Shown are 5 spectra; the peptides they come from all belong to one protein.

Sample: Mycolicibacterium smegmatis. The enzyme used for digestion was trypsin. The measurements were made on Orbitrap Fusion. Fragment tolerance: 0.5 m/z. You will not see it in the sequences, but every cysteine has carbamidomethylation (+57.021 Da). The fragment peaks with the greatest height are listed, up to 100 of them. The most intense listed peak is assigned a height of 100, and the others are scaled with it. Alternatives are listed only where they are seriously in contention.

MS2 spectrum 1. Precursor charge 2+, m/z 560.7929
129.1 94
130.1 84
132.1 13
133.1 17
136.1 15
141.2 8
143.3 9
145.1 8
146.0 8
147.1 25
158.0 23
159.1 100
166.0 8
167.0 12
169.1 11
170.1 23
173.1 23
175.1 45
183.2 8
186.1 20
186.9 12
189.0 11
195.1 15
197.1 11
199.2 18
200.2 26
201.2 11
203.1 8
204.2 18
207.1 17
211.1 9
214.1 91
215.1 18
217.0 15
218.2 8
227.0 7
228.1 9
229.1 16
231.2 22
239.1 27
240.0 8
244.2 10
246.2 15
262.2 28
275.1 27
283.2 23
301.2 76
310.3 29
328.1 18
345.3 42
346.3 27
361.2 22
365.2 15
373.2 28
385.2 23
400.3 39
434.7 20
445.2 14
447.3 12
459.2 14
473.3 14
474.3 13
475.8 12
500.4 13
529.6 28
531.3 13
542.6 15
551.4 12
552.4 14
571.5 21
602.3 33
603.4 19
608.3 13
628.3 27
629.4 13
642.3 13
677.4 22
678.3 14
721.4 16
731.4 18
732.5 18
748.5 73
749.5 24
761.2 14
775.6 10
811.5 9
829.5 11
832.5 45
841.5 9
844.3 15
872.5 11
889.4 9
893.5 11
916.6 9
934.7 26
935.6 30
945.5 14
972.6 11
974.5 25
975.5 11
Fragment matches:
y1 +K	147.1
y2 +K	275.1
y3 +A	346.3
y4 +T	447.3
y6 +TE	677.4
y7 +A	748.5
b2 +WW	373.2
b8	974.5
y1-H2O	129.1
y7-NH3	731.4
a2	345.3
y7 isotope	749.5
b8 isotope	975.5
Interpretation: WWATETAKK [firm, 99%]

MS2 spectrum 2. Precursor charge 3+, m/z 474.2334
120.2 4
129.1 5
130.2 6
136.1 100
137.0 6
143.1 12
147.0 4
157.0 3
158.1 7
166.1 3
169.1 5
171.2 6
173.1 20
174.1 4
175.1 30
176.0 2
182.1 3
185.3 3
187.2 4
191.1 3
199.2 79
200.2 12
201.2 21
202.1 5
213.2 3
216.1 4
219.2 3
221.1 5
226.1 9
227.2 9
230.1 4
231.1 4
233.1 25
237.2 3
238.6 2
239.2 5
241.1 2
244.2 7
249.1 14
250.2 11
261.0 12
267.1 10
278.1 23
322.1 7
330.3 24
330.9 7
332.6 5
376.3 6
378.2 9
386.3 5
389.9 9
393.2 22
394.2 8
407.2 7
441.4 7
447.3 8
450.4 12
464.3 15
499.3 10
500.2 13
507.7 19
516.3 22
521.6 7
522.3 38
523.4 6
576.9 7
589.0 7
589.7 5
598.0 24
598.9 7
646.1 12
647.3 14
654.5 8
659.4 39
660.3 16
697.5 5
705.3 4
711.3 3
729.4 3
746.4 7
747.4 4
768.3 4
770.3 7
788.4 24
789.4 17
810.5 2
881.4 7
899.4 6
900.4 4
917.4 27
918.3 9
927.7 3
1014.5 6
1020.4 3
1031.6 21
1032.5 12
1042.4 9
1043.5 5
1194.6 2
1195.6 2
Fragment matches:
y1 +R	175.1
y2 +F	322.1
y3 +A	393.2
y4 +E	522.3
y5 +H	659.4
y5++	330.3
y6 +E	788.4
y7 +E	917.4
y8 +N	1031.6
y8++	516.3
y9 +Y	1194.6
y9++	598.0
y10++ +I	654.5
b7	899.4
y1-NH3	158.1
y3-NH3	376.3
y8-NH3	1014.5
b7-H2O	881.4
a2	199.2
b7++ or y7-H2O++	450.4
Imm-F	120.2
Imm-Y	136.1
y3 isotope	394.2
y4 isotope	523.4
y5 isotope	660.3
y7 isotope	918.3
y8 isotope	1032.5
y9 isotope	1195.6
Interpretation: LIYNEEHEAFR [firm, 99%]

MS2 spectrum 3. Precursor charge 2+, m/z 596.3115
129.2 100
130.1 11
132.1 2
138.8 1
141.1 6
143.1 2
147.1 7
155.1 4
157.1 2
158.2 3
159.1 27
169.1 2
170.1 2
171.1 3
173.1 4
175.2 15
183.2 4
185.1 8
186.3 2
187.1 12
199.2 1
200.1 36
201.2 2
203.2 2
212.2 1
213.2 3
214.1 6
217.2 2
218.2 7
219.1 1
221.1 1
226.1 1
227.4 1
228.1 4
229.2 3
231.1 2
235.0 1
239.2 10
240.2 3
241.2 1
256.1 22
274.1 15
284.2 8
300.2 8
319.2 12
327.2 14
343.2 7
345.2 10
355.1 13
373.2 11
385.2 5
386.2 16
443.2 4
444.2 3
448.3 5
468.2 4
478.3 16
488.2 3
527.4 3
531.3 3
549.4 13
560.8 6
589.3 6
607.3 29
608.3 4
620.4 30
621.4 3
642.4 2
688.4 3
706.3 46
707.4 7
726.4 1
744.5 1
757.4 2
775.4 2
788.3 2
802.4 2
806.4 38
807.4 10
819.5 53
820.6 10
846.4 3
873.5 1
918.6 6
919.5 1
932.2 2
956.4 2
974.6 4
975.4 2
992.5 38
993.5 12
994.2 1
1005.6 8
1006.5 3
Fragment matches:
y1 +K	147.1
y2 +A	218.2
y3 +T	319.2
y4 +E	448.3
y5 +T	549.4
y6 +A	620.4
y7 +W	806.4
y8 +W	992.5
y9++ +K	560.8
b2 +AK	200.1
b3 +W	386.2
b7	873.5
y1-H2O	129.2
y5-H2O	531.3
b2-NH3	183.2
Imm-W	159.1
y6 isotope	621.4
y7 isotope	807.4
y8 isotope	993.5
Interpretation: AKWWATETAK [firm, 99%]

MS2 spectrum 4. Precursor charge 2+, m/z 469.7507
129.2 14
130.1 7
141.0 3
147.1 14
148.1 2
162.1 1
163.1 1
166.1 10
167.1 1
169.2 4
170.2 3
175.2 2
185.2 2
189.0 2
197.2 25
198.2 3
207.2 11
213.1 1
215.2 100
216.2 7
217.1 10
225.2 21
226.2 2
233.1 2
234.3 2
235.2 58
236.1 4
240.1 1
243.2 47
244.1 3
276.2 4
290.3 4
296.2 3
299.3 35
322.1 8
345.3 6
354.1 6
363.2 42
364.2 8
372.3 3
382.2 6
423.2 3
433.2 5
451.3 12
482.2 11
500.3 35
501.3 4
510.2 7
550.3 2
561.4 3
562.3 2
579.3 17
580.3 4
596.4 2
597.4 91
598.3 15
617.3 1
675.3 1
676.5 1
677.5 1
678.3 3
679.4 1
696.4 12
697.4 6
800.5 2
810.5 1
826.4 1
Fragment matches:
y1 +K	147.1
y2 +E	276.2
y3 +S	363.2
y4 +H	500.3
y5 +P	597.4
y5++	299.3
y6 +V	696.4
b2 +EL	243.2
y1-H2O	129.2
y3-H2O	345.3
y4-H2O	482.2
y5-H2O	579.3
y6-H2O	678.3
b2-H2O	225.2
a2	215.2
y3 isotope	364.2
y4 isotope	501.3
y5 isotope	598.3
y6 isotope	697.4
Interpretation: ELVPHSEK [firm, 99%]

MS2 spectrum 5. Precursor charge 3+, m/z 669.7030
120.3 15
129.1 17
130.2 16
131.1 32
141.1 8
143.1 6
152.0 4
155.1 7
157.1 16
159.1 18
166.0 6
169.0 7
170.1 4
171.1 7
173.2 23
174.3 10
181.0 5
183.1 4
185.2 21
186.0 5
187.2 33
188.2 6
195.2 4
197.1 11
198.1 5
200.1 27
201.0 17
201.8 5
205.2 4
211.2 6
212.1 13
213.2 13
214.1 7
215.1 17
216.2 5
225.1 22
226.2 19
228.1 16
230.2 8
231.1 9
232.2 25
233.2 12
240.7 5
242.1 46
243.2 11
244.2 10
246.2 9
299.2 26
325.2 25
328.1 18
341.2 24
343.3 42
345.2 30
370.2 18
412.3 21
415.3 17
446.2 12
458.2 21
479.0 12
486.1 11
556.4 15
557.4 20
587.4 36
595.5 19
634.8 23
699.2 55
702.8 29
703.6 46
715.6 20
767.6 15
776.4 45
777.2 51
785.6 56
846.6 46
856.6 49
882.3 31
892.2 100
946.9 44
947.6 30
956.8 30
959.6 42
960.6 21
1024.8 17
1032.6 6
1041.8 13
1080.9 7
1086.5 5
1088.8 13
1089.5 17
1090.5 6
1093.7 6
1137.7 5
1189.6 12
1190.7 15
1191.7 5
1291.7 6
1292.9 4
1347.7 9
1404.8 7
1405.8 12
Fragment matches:
y2 +GR	232.2
y3 +I	345.2
y3++	173.2
y4 +I	458.2
y5 +E	587.4
y6 +K	715.6
y7 +M	846.6
y8 +I	959.6
y9 +E	1088.8
y10 +T	1189.6
y10++	595.5
y12 +GT	1347.7
y13 +G	1404.8
y14++ +F	776.4
y17++ +QTI	947.6
b2 +IQ	242.1
b3 +T	343.3
y1-H2O	157.1
y2-NH3	215.1
b2-NH3	225.1
b3-H2O	325.2
Imm-F	120.3
y8 isotope	960.6
Interpretation: IQTIFGGTTEIMKEIIGR [firm, 99%]

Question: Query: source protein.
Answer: Acyl-[acyl-carrier-protein] dehydrogenase MbtN (MSMEI_5062, I7GDP0).

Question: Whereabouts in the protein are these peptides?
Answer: LIYNEEHEAFR (4-14), ELVPHSEK (24-31), AKWWATETAK (320-329), WWATETAKK (322-330), IQTIFGGTTEIMKEIIGR (359-376).

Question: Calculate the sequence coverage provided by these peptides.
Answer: Sequence coverage is 13% (48 of 380 residues).